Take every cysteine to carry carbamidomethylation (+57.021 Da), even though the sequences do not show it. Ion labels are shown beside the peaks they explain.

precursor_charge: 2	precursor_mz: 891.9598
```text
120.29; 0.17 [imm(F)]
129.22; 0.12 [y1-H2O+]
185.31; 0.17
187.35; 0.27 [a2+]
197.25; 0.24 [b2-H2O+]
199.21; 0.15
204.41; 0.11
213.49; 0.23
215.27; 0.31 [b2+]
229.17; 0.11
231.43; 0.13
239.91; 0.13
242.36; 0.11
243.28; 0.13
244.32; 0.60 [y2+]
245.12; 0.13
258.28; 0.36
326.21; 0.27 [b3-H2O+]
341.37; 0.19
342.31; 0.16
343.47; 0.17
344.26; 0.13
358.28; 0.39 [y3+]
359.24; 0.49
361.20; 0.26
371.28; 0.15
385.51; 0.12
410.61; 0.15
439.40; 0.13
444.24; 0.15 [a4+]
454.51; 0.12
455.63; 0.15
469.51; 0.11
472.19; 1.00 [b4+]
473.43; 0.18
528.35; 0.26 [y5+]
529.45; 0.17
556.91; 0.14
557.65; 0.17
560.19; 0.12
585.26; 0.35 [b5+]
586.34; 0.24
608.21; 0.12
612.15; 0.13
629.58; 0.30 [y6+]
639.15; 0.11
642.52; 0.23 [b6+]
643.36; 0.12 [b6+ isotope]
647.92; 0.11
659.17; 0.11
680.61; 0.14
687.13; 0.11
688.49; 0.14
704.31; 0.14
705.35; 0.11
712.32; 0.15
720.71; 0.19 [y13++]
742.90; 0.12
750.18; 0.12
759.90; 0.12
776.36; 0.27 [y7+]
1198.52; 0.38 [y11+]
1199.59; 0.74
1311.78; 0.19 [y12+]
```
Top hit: ITEQIGMFSFTGLNPK, very high
Precursor mass error: +1.6 ppm | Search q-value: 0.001 | Neutral mass: 1781.905 Da | Peptide ends: one end was not made by the enzyme

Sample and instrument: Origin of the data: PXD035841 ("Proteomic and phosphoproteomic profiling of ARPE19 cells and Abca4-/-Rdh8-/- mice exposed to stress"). Species listed for the study: Homo sapiens and Mus musculus. Sample details: genotype: Abca4-/-Rdh8-/- double knockout; material: retina. Digest: trypsin. Instrument: Orbitrap Fusion Lumos (fragmentation by HCD). Low-resolution MS/MS; allow 0.5 m/z on fragment masses.